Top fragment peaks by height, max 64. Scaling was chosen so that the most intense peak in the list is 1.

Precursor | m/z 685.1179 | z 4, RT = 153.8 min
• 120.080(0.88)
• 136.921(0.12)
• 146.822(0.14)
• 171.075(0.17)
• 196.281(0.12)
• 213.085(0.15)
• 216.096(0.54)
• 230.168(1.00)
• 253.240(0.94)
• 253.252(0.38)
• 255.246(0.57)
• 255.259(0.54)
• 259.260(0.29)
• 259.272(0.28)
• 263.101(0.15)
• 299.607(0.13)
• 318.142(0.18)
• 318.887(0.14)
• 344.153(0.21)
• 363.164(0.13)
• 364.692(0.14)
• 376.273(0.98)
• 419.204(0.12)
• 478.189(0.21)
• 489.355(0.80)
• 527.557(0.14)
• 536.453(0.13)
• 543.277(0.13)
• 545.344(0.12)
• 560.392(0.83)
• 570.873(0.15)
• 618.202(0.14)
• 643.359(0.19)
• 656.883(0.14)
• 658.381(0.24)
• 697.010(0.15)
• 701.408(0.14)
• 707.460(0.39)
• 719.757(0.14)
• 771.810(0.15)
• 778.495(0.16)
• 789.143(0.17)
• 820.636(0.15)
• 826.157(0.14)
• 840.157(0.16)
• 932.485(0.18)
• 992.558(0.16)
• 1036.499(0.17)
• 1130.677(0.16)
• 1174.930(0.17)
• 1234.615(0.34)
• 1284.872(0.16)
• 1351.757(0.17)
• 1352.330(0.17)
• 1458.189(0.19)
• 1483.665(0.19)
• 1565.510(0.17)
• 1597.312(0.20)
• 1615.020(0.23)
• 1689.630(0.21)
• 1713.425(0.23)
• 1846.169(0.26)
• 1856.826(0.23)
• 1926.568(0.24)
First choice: TNFDVNWK[TMT6plex]PDNQISAAFALK[TMT6plex]
Confidence in the match: high, 90%
Could also be: nothing close
Molecular formula: C120[13C]8H195N29[15N]2O35
Calculated mass: 2736.4641 Da
Precursor error: -7.9 ppm
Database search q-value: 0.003
Protein's organism: Mytilus galloprovincialis
Observed mass: 2736.442 Da
Annotated peaks:
ion	m/z
immonium F	120.080
b2+	216.096
cleaved tag	230.168
b3+	363.164
y1+	376.273
b4+	478.189
y2+	489.355
y3+	560.392
int. NWK[TMT6plex]	658.381
y4+	707.460
y5+	778.495

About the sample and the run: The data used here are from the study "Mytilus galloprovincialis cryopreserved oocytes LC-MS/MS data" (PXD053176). Biological source: Mytilus galloprovincialis. The sample: material: oocytes; multiplexed conditions: seawater control, DMSO 1.5 M, ethylene glycol 1.5 M, each cryoprotectant with flash freezing or monitored slow freezing; fraction: 7. Digestion protease: trypsin. Mass spectrometer: LTQ Orbitrap Elite.